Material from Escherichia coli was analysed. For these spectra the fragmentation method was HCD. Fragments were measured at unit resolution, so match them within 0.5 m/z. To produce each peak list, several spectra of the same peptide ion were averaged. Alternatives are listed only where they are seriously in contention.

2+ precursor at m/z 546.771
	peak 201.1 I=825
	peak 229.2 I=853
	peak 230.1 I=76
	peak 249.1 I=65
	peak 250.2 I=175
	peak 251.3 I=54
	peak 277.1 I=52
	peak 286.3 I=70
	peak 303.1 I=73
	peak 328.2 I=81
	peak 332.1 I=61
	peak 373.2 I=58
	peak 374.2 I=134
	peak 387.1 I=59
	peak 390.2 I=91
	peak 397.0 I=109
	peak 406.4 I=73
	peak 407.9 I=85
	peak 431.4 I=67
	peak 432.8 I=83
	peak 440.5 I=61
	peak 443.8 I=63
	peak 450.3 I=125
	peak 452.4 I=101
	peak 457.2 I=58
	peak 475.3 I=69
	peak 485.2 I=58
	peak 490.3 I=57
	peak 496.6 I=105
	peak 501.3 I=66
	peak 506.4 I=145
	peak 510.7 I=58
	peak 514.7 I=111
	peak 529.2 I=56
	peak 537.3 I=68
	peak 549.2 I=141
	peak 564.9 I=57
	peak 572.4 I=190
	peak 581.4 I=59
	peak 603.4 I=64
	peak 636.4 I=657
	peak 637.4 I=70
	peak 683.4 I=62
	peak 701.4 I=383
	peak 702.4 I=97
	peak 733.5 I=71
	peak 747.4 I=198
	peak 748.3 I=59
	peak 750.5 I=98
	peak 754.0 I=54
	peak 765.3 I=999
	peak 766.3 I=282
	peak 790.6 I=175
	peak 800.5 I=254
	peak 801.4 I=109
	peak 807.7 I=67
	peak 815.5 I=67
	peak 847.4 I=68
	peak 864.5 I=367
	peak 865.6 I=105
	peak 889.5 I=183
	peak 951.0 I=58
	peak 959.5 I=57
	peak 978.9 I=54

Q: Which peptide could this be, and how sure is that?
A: DLVESVM(ox)QR, 99%

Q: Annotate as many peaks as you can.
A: y2 +QR at 303.1, y3 +M(ox) at 450.3, y4 +V at 549.2, y5 +S at 636.4, y6 +E at 765.3, y7 +V at 864.5, y7^2 at 432.8, b2 +DL at 229.2, b3 +V at 328.2, b4 +E at 457.2, y2-17 at 286.3, y6-18 at 747.4, y6-18^2 at 374.2, y7-17 at 847.4, y8-18 at 959.5, a2 at 201.1, y5 iso1 at 637.4, y6 iso1 at 766.3, y7 iso1 at 865.6

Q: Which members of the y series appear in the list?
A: y2, y3, y4, y5, y6 and y7.